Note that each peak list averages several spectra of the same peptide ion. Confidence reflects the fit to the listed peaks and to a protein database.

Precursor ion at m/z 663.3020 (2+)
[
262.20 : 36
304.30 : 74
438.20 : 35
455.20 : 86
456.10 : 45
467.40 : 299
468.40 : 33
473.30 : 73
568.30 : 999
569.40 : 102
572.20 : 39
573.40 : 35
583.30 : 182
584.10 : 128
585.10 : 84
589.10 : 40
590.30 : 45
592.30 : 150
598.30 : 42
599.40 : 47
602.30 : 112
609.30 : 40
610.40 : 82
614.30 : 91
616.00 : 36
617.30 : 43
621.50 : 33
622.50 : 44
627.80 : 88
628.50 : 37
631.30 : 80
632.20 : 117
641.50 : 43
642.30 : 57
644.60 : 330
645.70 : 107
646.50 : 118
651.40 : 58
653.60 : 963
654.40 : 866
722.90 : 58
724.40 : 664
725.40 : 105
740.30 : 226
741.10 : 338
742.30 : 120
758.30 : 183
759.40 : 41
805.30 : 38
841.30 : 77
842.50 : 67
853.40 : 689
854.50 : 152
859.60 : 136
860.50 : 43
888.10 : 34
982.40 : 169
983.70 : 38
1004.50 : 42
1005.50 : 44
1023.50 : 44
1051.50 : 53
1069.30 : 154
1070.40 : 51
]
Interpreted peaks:
304.30: y2
467.40: y3
568.30: y4
724.40: y6
853.40: y7
982.40: y8
1069.30: y9
592.30: y10^2
627.80: y11^2
473.30: b5
602.30: b6
758.30: b8
859.60: b9
1051.50: y9-H2O
583.30: y10-H2O^2
455.20: b5-H2O
642.30: b7-NH3
740.30: b8-H2O
841.30: b9-H2O
1004.50: b10-H2O
1005.50: b10-NH3
631.30: a7
468.40: y3 M+1
569.40: y4 M+1
725.40: y6 M+1
759.40: b8 M+1
854.50: y7 M+1
860.50: b9 M+1
1070.40: y9 M+1
Interpretation: AANSEEGVTYER, almost certain, 99%
Mods: none
Share of listed intensity explained: 54%
Cleavages seen: 9 of 11
Source protein: Alpha-actinin-like protein 1 (ain1, O13728)
Protein positions: 532-543
Protein's organism: Schizosaccharomyces pombe

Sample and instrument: Sample species: Schizosaccharomyces pombe. Fragmentation: CID. The fragment scans are low resolution (about ±0.5 m/z).